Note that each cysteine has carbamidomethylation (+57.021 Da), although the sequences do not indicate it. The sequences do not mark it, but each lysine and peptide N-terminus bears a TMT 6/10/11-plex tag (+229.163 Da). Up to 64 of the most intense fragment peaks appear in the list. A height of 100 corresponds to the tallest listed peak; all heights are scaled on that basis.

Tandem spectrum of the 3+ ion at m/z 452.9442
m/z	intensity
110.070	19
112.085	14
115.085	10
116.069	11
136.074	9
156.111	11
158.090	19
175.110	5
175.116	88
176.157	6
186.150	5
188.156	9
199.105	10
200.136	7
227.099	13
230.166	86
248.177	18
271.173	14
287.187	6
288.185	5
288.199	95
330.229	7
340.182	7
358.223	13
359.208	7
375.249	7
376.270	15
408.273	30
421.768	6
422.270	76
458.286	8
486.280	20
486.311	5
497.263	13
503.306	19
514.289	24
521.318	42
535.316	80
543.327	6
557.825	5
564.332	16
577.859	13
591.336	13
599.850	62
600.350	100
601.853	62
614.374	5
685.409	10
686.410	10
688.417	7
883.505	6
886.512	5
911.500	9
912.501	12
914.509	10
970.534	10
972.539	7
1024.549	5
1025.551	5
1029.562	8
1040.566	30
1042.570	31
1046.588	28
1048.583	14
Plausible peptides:
1) GAQKPELR [secure, 99%]
Modifications: only the fixed ones
Precursor error: -13.5 ppm
Cleavages seen: 6 of 7
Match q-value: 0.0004
Order not shown by the fragments: P5-E6
Explained peaks: y_1 +R at 175.116 | y_2 +L at 288.199 | y_4 +PE at 514.289 | b_1 +G at 287.187 | b_2 +A at 358.223 | b_3 +Q at 486.280 | b_4^2+ +K at 422.270 | b_6^2+ +PE at 535.316 | y_1-NH3 at 158.090 | y_2-NH3 at 271.173 | y_4-NH3 at 497.263 | a_2 at 330.229 | a_3 at 458.286 | int PEL at 340.182 | Imm-R-NH3 at 112.085 | intact tag at 230.166

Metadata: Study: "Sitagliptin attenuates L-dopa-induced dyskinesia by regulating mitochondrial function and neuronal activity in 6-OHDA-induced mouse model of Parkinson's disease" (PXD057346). The sample under study is from Mus musculus. The sample: run type: fraction series; material: striatum; mixed conditions: vehicle + L-dopa and sitagliptin + L-dopa; fraction: fraction 01. enzyme=trypsin. How were the spectra acquired? On Orbitrap Exploris 240, using HCD.